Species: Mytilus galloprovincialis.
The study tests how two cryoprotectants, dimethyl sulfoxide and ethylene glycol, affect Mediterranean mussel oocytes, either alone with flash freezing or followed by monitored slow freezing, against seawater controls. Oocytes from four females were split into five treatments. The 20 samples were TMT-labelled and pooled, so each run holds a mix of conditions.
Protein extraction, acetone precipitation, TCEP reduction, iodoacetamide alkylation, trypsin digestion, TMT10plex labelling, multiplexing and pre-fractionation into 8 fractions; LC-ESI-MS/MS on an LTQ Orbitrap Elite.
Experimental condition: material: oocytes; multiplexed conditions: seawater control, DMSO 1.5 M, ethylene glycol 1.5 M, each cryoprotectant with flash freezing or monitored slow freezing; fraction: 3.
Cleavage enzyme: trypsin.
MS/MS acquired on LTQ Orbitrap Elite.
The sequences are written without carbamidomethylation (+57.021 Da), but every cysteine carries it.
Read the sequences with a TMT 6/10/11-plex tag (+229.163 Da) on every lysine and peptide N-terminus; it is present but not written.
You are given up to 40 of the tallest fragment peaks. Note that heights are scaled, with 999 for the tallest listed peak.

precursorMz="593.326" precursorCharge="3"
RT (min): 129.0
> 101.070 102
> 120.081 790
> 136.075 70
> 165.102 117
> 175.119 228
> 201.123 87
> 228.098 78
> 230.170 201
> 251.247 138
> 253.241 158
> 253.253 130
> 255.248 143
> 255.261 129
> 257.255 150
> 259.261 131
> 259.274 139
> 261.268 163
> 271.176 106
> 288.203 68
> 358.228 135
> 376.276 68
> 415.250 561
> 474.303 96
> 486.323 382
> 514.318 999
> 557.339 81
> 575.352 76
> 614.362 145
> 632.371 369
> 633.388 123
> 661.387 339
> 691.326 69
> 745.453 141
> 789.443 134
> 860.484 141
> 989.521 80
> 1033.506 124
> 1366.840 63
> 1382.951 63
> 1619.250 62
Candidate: QGVFQEDLGTSVLR
Confidence in the match: 0.99
Runners-up: none found
Modifications: only the fixed ones | Share of listed intensity explained: 73% | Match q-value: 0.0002 | Source protein: Hemicentin (MGAL_10B080493, A0A8B6D6P0) | Observed mass: 1776.956 Da
Annotated peaks: y1 at 175.119; y2 at 288.203; y4 at 474.303; y5 at 575.352; y6 at 632.371; y7 at 745.453; y8 at 860.484; y9 at 989.521; b1 at 358.228; b2 at 415.250; b3 at 514.318; b4 at 661.387; b5 at 789.443; b7 at 1033.506; y2-NH3 at 271.176; y5-H2O at 557.339; y6-H2O at 614.362; a3 at 486.323; a4 at 633.388; immonium Q at 101.070; immonium F at 120.081; cleaved tag at 230.170